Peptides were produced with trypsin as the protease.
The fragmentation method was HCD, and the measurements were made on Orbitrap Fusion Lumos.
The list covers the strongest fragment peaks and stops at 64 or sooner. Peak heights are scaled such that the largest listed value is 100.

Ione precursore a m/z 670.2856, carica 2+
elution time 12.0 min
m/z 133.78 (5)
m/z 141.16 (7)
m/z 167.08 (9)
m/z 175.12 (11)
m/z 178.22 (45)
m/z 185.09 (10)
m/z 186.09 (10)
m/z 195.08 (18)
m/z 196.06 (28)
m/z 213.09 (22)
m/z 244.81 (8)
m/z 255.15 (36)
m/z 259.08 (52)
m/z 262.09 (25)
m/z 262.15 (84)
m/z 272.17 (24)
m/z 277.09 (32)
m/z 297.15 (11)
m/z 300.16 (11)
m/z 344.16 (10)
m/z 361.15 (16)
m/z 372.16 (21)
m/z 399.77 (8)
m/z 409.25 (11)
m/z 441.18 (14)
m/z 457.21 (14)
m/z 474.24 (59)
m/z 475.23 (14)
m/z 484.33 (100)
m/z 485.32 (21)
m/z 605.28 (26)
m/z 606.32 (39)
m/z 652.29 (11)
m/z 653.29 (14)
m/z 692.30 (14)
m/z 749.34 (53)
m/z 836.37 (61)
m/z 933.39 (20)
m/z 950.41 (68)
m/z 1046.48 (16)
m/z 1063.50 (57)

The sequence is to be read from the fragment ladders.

The precursor sits at m/z 670.2856 with charge 2+, so the neutral mass is 1338.557 Da.

y series read C-terminus first; origin at water plus a proton (19.018):
y1 175.12: +156.10 = R
y2 262.15: +87.03 = S
y4 474.24: +212.09 = maybe D + P; order not shown
y5 605.28: +131.04 = M
y6 692.30: +87.02 = S
y7 749.34: +57.04 = G
y8 836.37: +87.03 = S
y9 950.41: +114.04 = N
y10 1063.50: +113.09 = L/I
From: last y ion; to: whole peptide (MH+); difference: 276.06 = maybe E + M(+15.99); order not shown

Reading, N- to C-terminus: (276.06 Da)LNSGSM(212.09 Da)SR (unresolved stretches are given as masses). Each L may be isoleucine.

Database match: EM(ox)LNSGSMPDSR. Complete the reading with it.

EM(ox) weighs 276.078, for the gap of 276.06.
PD weighs 212.080, for the gap of 212.09.
The whole peptide comes to 1338.554 Da, against 1338.557 measured.

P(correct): 99%
Assigned peaks: 175.12 = y1 +R, 262.15 = y2 +S, 474.24 = y4 +PD, 605.28 = y5 +M, 692.30 = y6 +S, 749.34 = y7 +G, 836.37 = y8 +S, 950.41 = y9 +N, 1063.50 = y10 +L, 277.09 = b2 +EM(ox), 457.21 = y4-NH3, 933.39 = y9-NH3, 1046.48 = y10-NH3, 213.09 = b2-CH4SO, 259.08 = b2-H2O, 372.16 = b3-H2O